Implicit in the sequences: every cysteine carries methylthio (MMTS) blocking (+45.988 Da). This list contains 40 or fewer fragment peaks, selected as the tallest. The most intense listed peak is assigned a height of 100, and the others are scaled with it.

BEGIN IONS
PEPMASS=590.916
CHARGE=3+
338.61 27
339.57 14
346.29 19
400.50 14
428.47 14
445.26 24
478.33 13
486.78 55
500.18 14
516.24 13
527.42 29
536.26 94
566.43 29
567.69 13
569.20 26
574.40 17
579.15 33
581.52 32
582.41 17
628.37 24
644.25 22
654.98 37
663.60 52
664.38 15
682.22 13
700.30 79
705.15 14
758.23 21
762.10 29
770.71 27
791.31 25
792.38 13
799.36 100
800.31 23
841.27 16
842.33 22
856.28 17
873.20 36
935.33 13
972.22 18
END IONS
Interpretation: DDDVAALVVDNGSGM(ox)CK
Est. probability: 0.99
Alternative assignments: n/a
Elemental formula: C69H115N19O29S3 | Matched intensity: 59% | Backbone bonds with an ion: 9 of 16 | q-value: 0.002 | Protein: Actin (M9VDW4) | Protein positions: 3-19 | Protein's organism: Bemisia tabaci | Measured neutral mass: 1769.726 Da
Annotated peaks: {"400.50": "b8++", "445.26": "b4+", "486.78": "y9++", "500.18": "y4+", "516.24": "b5+", "536.26": "y10++", "569.20": "b6-H2O+ or y5-H2O+", "628.37": "y12++", "644.25": "y6+", "663.60": "y13++", "682.22": "b7-H2O+", "700.30": "b7+", "758.23": "y7+", "770.71": "y15++", "799.36": "b8+", "800.31": "b8+ isotope", "873.20": "y8+", "972.22": "y9+"}

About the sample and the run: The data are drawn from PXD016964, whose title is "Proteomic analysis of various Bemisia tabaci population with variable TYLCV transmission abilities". In terms of species, the sample is from Bemisia tabaci. Sample conditions: material: whole adult insects; medium: cotton seedlings. The protein sample was treated with trypsin for digestion. The data come from LTQ Orbitrap Velos. Fragment m/z values are accurate only to about 0.5.